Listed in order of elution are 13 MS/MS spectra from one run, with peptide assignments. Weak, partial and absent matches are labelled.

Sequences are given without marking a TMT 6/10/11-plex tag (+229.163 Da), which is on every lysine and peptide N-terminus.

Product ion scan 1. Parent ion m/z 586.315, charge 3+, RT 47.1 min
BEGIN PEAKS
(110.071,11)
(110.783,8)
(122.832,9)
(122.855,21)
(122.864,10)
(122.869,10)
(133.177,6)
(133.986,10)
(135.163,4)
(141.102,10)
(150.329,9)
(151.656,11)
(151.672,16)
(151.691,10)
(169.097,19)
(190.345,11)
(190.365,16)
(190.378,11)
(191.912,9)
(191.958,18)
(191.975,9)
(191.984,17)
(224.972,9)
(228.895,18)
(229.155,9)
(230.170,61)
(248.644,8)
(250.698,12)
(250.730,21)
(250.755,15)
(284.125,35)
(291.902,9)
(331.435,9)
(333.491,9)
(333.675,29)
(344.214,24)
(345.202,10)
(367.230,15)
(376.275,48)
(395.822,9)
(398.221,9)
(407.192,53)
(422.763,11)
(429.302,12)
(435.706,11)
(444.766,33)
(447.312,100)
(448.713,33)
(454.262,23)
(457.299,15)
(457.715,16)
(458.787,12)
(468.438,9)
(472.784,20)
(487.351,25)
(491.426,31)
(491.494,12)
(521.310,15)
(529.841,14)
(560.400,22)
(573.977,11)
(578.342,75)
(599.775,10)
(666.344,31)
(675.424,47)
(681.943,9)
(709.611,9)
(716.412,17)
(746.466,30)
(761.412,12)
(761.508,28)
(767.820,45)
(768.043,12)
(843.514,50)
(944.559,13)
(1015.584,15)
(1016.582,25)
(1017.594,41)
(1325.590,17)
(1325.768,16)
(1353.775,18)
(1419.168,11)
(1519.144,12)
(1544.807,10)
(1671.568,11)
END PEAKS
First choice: HSPDM[+15.9949]TPADIAK
Certainty: 0.99
Marked peaks: 110.071: immonium H, 230.170: cleaved tag, 284.125: internal PAD, 333.675: b4++, 367.230: b1, 376.275: y1, 407.192: b5++, 429.302: y2-H2O, 447.312: y2, 448.713: b6-H2O++, 454.262: b2, 457.715: b6++, 472.784: y7++, 560.400: y3, 666.344: b4, 675.424: y4, 746.466: y5, 843.514: y6, 944.559: y7

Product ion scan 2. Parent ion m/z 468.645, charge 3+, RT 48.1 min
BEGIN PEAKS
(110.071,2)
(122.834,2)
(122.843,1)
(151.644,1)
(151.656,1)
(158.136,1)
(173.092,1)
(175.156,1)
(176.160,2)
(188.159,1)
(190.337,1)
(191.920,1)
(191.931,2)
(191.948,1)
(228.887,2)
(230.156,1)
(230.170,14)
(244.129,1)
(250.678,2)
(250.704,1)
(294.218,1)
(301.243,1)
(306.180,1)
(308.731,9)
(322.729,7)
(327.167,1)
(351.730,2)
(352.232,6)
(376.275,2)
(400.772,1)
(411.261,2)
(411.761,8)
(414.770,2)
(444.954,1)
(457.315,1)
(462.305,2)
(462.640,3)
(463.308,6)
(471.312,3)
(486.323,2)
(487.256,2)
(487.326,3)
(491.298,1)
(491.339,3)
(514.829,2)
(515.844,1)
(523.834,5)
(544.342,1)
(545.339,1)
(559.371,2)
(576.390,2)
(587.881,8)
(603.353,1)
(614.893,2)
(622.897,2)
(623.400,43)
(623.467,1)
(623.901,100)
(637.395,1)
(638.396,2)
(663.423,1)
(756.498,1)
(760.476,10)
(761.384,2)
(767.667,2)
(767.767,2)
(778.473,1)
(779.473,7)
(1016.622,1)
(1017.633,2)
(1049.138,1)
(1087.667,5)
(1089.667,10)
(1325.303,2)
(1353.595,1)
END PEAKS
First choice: GKPSLSK
Certainty: 0.90
Marked peaks: 230.170: cleaved tag, 322.729: b2++, 376.275: y1, 414.770: b4++, 462.305: b5-H2O++, 462.640: prec-H2O+++, 463.308: y2, 471.312: b5++, 514.829: b6++, 559.371: y6++, 576.390: y3, 663.423: y4, 760.476: y5

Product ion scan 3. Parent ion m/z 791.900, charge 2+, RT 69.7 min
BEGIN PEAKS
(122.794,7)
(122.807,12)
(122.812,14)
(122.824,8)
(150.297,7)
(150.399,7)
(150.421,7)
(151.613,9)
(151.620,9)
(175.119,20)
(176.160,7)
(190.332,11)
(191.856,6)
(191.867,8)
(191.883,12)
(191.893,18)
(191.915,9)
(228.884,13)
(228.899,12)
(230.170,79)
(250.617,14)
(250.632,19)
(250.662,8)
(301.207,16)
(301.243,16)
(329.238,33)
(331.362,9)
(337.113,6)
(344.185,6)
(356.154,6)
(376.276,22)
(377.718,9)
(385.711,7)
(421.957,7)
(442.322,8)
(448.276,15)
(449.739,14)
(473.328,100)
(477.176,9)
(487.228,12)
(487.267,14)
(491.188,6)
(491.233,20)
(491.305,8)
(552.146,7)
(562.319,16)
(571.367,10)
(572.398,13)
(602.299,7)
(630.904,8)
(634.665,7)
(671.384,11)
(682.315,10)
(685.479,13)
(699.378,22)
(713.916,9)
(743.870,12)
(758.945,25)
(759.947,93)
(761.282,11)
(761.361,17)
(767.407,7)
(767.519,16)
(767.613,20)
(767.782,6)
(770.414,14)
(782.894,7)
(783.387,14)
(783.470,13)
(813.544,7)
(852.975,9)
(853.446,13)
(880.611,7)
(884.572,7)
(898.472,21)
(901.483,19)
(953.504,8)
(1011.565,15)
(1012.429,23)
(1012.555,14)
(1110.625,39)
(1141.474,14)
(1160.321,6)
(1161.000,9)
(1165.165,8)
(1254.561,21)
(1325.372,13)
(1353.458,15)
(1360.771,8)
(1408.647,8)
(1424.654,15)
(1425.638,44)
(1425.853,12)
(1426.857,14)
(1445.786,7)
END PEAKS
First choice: VIEGGSEFSSGER
Certainty: 0.90
Marked peaks: 175.119: y1, 230.170: cleaved tag, 301.243: a1, 329.238: b1, 442.322: b2, 571.367: b3, 682.315: y6, 782.894: prec-H2O++, 783.387: prec-NH3++, 901.483: b7, 1012.429: y10, 1141.474: y11, 1254.561: y12
Apparently also in the isolation window: AFNHAQIVPK (2+), giving 376.276: y1, 448.276: b2, 473.328: y2, 562.319: b3, 572.398: y3, 685.479: y4, 699.378: b4, 770.414: b5, 813.544: y5, 884.572: y6, 898.472: b6, 1110.625: b8

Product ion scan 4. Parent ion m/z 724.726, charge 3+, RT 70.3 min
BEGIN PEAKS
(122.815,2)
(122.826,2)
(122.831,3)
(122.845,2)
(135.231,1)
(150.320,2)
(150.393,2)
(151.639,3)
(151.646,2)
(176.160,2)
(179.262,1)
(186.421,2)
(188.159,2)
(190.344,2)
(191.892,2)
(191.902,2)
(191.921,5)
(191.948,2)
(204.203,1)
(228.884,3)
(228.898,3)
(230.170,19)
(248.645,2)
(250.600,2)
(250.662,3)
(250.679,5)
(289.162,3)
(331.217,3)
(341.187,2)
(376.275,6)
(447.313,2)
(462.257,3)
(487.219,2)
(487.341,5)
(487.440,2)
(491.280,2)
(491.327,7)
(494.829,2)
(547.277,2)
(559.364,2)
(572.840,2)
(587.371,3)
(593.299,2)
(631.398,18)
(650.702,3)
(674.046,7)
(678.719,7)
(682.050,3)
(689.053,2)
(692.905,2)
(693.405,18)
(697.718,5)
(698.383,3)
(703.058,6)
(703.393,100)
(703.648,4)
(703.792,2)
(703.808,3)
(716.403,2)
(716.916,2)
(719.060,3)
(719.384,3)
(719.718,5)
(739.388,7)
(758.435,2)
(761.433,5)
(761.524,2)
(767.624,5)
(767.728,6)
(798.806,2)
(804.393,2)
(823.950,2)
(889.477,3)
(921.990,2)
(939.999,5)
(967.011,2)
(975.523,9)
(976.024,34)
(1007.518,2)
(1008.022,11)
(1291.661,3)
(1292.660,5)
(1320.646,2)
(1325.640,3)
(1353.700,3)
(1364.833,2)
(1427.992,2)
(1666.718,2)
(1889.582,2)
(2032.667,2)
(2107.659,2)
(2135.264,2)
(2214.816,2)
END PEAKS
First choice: TMMM[+15.9949]QMGQKPSAK
Certainty: 0.70
Other possibilities: TMMMQM[+15.9949]GQKPSAK (prob. 0.15)
Same sequence; the site is what is uncertain.
Marked peaks (first sequence): 230.170: cleaved tag, 331.217: b1, 376.275: y1, 447.313: y2, 462.257: b2, 494.829: y5++, 587.371: y7++, 593.299: b3, 631.398: y4, 703.393: prec-CH4SO+++, 716.916: y9++, 804.393: b5-CH4SO

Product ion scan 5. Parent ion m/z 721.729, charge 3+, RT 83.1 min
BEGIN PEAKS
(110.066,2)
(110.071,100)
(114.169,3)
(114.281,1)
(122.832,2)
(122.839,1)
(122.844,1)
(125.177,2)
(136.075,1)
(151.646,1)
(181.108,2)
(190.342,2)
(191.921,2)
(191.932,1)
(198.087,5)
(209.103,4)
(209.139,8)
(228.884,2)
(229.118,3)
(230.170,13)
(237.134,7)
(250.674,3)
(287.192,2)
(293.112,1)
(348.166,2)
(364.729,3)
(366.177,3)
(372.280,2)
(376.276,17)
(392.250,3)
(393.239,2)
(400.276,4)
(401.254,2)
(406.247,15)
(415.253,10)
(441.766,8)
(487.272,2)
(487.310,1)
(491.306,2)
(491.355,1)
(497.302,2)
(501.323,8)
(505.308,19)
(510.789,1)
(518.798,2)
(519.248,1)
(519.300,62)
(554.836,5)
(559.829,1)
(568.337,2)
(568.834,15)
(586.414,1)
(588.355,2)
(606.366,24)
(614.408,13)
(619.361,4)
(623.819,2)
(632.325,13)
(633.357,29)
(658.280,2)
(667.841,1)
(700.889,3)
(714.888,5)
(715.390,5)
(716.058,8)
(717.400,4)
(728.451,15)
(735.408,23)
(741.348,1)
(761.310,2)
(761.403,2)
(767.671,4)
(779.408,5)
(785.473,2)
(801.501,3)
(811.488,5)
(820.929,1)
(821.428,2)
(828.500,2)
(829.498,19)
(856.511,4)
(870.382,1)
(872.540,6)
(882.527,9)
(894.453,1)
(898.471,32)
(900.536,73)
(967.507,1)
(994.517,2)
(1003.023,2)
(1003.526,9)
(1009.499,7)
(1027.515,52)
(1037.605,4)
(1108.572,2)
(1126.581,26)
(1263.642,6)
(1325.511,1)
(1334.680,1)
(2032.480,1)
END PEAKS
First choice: GITINTAHVEYETEK
Certainty: 0.99
Marked peaks: 110.071: immonium H, 136.075: immonium Y, 181.108: internal AH-CO, 209.103: internal AH, 209.139: internal HV-CO, 229.118: internal VE, 230.170: cleaved tag, 237.134: internal HV, 287.192: b1, 293.112: internal EY, 348.166: internal HVE-H2O, 366.177: internal HVE, 372.280: a2, 376.276: y1, 400.276: b2, 487.310: y2-H2O, 501.323: b3, 510.789: b8-NH3++, 519.300: b8++, 559.829: b9-H2O++, 568.834: b9++, 586.414: a4, 588.355: y3-H2O, 606.366: y3, 614.408: b4, 632.325: y8++, 633.357: b10++, 667.841: y9++, 714.888: b11++, 715.390: b11++ isotope, 716.058: prec-NH3+++, 717.400: y4-H2O, 728.451: b5, 735.408: y4, 779.408: b12++, 801.501: a6, 811.488: b6-H2O, 820.929: b13-H2O++, 821.428: b13-NH3++, 829.498: b6, 872.540: a7, 882.527: b7-H2O, 894.453: b14++, 898.471: y5, 900.536: b7, 1009.499: y6-H2O, 1027.515: y6, 1108.572: y7-H2O, 1126.581: y7, 1263.642: y8, 1334.680: y9

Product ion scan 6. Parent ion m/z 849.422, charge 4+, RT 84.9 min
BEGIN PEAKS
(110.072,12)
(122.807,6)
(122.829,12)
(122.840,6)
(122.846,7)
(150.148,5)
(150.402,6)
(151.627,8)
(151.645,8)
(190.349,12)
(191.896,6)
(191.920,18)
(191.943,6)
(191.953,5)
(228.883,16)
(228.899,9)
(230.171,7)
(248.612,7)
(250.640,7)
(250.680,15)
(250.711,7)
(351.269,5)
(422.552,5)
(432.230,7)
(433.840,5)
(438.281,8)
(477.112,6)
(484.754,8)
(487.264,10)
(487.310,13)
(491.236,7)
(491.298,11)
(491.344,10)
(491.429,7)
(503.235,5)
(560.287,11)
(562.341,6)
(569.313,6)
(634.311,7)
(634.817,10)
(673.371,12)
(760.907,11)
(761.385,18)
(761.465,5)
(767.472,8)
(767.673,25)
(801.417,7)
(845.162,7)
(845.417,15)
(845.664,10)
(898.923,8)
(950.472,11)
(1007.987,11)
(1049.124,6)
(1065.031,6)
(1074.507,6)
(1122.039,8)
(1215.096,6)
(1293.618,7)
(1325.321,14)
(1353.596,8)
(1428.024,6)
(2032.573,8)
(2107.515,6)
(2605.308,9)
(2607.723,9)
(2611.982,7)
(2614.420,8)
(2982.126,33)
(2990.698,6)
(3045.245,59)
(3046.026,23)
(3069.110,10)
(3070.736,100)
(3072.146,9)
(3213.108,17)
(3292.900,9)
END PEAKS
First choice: SDQLHGTGQNIDGQDYEVMSDKELTR
Certainty: 0.90
Marked peaks: 110.072: immonium H, 230.171: cleaved tag, 432.230: b2, 438.281: y5++, 484.754: b7++, 560.287: b3, 634.311: b10++, 634.817: b10++ isotope, 673.371: b4, 845.162: prec-NH3++++, 845.417: prec-NH3++++ isotope, 845.664: prec-NH3++++ 2nd isotope, 950.472: y14++, 1007.987: y15++

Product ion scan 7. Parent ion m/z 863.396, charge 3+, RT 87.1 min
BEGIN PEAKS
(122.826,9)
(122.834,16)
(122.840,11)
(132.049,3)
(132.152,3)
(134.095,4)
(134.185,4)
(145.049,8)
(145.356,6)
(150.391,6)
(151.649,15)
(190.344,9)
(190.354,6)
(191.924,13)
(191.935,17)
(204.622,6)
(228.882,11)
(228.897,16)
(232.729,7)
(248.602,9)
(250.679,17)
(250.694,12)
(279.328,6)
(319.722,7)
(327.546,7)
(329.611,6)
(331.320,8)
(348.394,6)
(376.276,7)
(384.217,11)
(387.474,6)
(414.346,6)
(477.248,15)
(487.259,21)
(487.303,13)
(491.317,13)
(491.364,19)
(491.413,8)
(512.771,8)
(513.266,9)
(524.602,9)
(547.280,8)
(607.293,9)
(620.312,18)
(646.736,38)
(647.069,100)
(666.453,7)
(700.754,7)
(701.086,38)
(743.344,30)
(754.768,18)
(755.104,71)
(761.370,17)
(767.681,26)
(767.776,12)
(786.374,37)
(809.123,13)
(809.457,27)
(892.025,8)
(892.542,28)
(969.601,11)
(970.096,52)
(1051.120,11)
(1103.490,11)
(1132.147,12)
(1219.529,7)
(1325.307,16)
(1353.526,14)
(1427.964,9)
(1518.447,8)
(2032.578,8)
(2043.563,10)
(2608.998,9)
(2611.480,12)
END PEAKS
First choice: IGETHEGASQMDWMPQEQER
Certainty: 0.90
Marked peaks: 384.217: b5++, 477.248: b7++, 512.771: b8++, 547.280: b9-H2O++, 620.312: b10++, 743.344: b12++, 786.374: y6, 1103.490: y8

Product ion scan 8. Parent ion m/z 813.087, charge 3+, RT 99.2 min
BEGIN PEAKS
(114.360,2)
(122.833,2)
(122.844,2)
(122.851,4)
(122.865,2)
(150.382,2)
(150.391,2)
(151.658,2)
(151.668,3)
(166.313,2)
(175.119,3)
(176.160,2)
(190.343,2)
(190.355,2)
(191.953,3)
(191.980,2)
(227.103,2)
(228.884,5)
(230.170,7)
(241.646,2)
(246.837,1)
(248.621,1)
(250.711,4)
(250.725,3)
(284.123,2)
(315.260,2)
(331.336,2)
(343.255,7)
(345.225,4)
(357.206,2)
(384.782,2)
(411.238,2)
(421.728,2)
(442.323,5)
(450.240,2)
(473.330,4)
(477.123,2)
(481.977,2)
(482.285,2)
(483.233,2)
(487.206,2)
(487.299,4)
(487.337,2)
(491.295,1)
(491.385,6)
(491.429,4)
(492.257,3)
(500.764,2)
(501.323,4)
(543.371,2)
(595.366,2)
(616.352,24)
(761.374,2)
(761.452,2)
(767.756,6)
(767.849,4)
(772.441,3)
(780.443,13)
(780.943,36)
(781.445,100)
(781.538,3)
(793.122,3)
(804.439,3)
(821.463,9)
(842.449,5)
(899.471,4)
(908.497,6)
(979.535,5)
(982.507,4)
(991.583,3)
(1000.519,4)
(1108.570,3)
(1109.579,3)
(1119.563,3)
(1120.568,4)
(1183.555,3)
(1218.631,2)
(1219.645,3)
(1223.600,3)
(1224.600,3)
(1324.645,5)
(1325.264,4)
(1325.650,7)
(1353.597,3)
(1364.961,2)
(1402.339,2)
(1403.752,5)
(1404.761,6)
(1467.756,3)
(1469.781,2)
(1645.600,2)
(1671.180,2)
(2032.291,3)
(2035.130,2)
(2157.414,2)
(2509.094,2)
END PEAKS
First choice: TAVDPEGTLTDEASPELHGIR
Certainty: 0.99
Marked peaks: 175.119: y1, 230.170: cleaved tag, 241.646: y4++, 284.123: internal PEG, 345.225: y3, 411.238: y7++, 473.330: a3, 482.285: y4, 501.323: b3, 595.366: y5, 616.352: b4, 761.374: y14-NH3++, 804.439: y7-NH3, 821.463: y7, 842.449: b6, 899.471: b7, 908.497: y8, 979.535: y9, 982.507: b8-H2O, 1000.519: b8, 1108.570: y10, 1109.579: y10 isotope, 1223.600: y11, 1224.600: y11 isotope, 1324.645: y12, 1325.650: y12 isotope

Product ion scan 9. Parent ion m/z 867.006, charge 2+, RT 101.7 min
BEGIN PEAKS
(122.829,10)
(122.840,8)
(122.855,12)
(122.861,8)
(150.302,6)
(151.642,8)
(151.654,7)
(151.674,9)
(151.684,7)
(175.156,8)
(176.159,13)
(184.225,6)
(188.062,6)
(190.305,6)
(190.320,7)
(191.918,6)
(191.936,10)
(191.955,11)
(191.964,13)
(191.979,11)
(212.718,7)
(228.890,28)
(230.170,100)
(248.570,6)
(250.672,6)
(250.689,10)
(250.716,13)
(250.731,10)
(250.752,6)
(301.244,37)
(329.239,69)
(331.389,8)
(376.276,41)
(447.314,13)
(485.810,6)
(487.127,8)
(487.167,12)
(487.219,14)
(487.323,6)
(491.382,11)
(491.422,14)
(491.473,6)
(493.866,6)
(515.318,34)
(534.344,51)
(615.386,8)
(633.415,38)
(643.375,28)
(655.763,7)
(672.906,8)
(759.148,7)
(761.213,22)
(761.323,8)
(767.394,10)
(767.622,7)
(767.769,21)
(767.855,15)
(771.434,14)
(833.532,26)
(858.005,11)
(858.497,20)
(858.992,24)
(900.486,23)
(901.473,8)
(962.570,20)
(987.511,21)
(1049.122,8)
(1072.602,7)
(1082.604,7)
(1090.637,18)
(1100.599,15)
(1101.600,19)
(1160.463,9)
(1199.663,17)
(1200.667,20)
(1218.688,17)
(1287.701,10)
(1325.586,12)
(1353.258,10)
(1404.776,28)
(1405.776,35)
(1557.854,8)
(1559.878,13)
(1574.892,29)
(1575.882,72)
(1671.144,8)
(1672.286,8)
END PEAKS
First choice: VWQQESIVSAK
Certainty: 0.99
Marked peaks: 230.170: cleaved tag, 301.244: a1, 329.239: b1, 376.276: y1, 447.314: y2, 487.323: a2, 515.318: b2, 534.344: y3, 615.386: a3, 633.415: y4, 643.375: b3, 771.434: b4, 833.532: y6, 858.005: prec-H2O++, 858.497: prec-NH3++, 858.992: prec-NH3++ isotope, 900.486: b5, 962.570: y7, 987.511: b6, 1072.602: a7, 1090.637: y8, 1100.599: b7, 1101.600: b7 isotope, 1199.663: b8, 1200.667: b8 isotope, 1218.688: y9, 1404.776: y10, 1405.776: y10 isotope

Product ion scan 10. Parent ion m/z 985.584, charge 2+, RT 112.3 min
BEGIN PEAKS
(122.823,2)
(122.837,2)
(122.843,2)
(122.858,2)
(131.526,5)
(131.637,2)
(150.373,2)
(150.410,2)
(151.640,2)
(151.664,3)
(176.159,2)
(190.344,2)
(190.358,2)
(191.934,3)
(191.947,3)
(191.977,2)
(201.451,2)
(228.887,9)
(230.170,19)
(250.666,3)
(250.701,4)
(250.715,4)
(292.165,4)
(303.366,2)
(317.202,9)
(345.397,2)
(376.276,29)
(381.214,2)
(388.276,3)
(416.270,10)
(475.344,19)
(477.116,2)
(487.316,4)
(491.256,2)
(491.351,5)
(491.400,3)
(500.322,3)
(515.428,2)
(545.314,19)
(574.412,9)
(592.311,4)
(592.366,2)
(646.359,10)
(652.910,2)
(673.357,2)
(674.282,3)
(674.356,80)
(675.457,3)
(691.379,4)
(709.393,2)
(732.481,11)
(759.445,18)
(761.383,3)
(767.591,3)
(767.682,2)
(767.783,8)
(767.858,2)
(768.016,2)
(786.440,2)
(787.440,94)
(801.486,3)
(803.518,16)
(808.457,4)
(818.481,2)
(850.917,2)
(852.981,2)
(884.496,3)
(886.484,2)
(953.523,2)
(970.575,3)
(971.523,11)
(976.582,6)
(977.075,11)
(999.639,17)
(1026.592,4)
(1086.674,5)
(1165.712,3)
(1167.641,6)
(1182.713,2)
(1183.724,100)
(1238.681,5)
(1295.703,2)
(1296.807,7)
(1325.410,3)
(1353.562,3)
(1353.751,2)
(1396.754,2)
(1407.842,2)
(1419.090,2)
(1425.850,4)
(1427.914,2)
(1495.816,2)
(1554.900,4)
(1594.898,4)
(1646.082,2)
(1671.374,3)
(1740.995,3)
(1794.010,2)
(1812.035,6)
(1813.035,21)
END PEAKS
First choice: SVEEIPSPVAGTVVK
Certainty: 0.99
Marked peaks: 230.170: cleaved tag, 317.202: b1, 376.276: y1, 381.214: internal PSPV, 388.276: a2, 416.270: b2, 475.344: y2, 500.322: y8++, 545.314: b3, 574.412: y3, 592.366: y10++, 646.359: a4, 674.356: b4, 675.457: y4, 732.481: y5, 759.445: a5, 787.440: b5, 803.518: y6, 818.481: y14-H2O++, 884.496: b6, 971.523: b7, 976.582: prec-H2O++, 977.075: prec-NH3++, 999.639: y8, 1086.674: y9, 1165.712: y10-H2O, 1167.641: b9, 1183.724: y10, 1238.681: b10, 1295.703: b11, 1296.807: y11, 1396.754: b12, 1407.842: y12-H2O, 1425.850: y12, 1495.816: b13, 1554.900: y13, 1594.898: b14

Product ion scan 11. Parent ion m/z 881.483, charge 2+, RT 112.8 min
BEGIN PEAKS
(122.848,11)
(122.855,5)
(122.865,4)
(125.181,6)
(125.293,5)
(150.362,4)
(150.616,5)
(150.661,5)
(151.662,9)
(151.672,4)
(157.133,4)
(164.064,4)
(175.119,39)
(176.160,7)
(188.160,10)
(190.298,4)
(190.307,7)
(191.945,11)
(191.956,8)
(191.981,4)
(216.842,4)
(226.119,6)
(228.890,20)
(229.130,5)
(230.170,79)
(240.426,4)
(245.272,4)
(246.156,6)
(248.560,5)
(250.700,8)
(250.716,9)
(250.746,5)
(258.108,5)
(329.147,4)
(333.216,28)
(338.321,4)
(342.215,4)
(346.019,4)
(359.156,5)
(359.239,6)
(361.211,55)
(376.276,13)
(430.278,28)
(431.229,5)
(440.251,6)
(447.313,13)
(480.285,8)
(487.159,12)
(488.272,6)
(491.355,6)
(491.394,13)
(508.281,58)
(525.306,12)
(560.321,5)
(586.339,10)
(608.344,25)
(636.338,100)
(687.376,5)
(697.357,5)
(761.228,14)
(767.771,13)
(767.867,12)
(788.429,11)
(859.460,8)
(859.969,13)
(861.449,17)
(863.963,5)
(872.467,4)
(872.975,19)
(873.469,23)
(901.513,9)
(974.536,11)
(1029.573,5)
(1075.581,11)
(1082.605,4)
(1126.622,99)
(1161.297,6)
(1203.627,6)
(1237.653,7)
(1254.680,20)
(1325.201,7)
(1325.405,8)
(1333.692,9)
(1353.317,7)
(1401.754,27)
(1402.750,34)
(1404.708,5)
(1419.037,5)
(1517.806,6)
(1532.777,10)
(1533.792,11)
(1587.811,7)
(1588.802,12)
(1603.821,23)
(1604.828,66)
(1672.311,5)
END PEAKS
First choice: MFQPQLTQEALAR
Certainty: 0.99
Marked peaks: 175.119: y1, 226.119: internal QP, 229.130: y2-NH3, 230.170: cleaved tag, 246.156: y2, 258.108: internal QE, 329.147: internal QEA, 333.216: a1, 342.215: y3-NH3, 359.156: internal TQE, 359.239: y3, 361.211: b1, 430.278: y4, 440.251: internal PQLT, 480.285: a2, 508.281: b2, 608.344: a3, 636.338: b3, 687.376: y6, 697.357: internal PQLTQE, 788.429: y7, 861.449: b5, 872.467: prec-H2O++, 872.975: prec-NH3++, 873.469: prec-NH3++ isotope, 901.513: y8, 974.536: b6, 1029.573: y9, 1075.581: b7, 1126.622: y10, 1203.627: b8, 1237.653: y11-NH3, 1254.680: y11, 1401.754: y12, 1402.750: y12 isotope

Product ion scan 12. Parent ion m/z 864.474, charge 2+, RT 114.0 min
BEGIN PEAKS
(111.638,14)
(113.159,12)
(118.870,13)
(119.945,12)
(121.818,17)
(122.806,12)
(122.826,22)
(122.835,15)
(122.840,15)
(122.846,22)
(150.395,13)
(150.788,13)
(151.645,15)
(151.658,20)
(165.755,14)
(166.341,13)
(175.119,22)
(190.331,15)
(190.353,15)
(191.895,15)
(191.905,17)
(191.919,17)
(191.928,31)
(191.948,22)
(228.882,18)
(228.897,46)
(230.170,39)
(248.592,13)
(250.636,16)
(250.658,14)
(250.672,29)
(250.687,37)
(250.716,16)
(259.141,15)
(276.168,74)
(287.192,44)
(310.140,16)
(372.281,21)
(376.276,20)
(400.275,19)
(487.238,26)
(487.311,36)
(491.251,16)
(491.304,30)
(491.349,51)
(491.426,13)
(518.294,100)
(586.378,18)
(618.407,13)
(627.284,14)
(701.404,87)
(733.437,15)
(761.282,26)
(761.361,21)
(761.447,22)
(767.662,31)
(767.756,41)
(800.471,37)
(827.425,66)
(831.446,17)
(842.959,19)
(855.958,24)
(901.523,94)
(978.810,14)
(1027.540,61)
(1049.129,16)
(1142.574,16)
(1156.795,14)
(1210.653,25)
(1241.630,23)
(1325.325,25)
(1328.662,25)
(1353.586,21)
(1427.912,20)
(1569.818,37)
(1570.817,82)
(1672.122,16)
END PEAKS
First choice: GLSVDVTPPDLETR
Certainty: 0.99
Marked peaks: 175.119: y1, 230.170: cleaved tag, 259.141: y2-NH3, 276.168: y2, 287.192: b1, 310.140: internal PPD, 372.281: a2, 400.275: b2, 487.311: b3, 518.294: y4, 586.378: b4, 701.404: b5, 800.471: b6, 827.425: y7, 855.958: prec-NH3++, 901.523: b7, 1027.540: y9, 1142.574: y10, 1210.653: b10, 1241.630: y11, 1328.662: y12

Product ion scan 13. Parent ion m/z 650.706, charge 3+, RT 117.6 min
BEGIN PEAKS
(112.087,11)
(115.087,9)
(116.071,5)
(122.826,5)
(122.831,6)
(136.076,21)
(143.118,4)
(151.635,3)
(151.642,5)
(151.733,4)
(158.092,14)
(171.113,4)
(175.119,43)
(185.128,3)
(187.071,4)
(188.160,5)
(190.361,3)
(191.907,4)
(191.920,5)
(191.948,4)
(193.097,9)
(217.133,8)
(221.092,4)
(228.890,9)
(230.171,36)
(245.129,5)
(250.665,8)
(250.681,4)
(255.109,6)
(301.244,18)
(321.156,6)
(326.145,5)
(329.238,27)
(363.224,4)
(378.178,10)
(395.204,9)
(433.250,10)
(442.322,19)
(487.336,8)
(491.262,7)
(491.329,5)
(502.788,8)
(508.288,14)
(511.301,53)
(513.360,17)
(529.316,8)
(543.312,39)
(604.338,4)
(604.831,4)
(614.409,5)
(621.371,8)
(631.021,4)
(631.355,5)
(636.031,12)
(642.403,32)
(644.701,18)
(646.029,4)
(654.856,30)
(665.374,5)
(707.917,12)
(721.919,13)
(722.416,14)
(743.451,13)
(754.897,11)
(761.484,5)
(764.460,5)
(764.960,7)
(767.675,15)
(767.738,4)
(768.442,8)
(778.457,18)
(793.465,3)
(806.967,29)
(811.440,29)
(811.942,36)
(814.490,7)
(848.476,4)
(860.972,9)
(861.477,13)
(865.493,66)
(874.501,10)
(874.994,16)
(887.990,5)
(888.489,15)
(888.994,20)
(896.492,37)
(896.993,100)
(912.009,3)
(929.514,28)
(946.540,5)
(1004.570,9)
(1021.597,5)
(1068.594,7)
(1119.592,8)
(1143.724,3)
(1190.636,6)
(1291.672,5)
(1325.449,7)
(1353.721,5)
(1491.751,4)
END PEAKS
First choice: VIAETADRPFLLGYR
Certainty: 0.99
Marked peaks: 112.087: immonium R-NH3, 136.076: immonium Y, 143.118: internal LG-CO, 158.092: y1-NH3, 171.113: internal LG, 175.119: y1, 185.128: internal IA, 187.071: internal AD, 193.097: internal GY-CO, 217.133: internal PF-CO, 221.092: internal GY, 230.171: cleaved tag, 245.129: internal PF, 301.244: a1, 321.156: y2-NH3, 329.238: b1, 378.178: y3-NH3, 395.204: y3, 433.250: y7++, 442.322: b2, 491.262: y4-NH3, 502.788: y8-NH3++, 508.288: y4, 511.301: y8++, 513.360: b3, 543.312: b8++, 604.338: y10++, 614.409: a4, 621.371: y5, 642.403: b4, 644.701: prec-H2O+++, 654.856: y11++, 665.374: b10++, 721.919: b11++, 722.416: b11++ isotope, 743.451: b5, 754.897: y13++, 768.442: y6, 778.457: b12++, 806.967: b13++, 811.440: y14++, 811.942: y14++ isotope, 814.490: b6, 865.493: y7, 929.514: b7, 1004.570: y8-NH3, 1021.597: y8, 1068.594: b8-NH3, 1119.592: y9-NH3, 1190.636: y10-NH3, 1291.672: y11-NH3, 1491.751: y13-NH3

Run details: Sample species: Lacticaseibacillus rhamnosus. The study compares the proteomes of naturally secreted extracellular vesicles (EVs) and artificially generated cell-derived vesicles (CDVs) from a water kefir isolate of Lactobacillus rhamnosus. The vesicle types were also compared in antioxidant and anti-inflammatory cell assays. Six samples were TMT 6-plex labelled and pooled into one LC-MS/MS run. Vesicles lysed in 8 M urea, reduced with DTT, alkylated with iodoacetamide, trypsin digested, C18 desalted, TMT 6-plex labelled and pooled; nano-LC on PepMap C18 50 cm, 180 min gradient, Orbitrap Exploris 480. Recorded for this sample: strain: BS-Pro-8 (KCTC 15876BP); material: bacterial vesicles (extracellular vesicles and cell-derived vesicles, pooled); method: TMT 6-plex, nano-LC C18, Orbitrap Exploris 480; tmt channels: extracellular vesicles and cell-derived vesicles. Enzymatic digestion was performed using trypsin. The fragmentation method was HCD.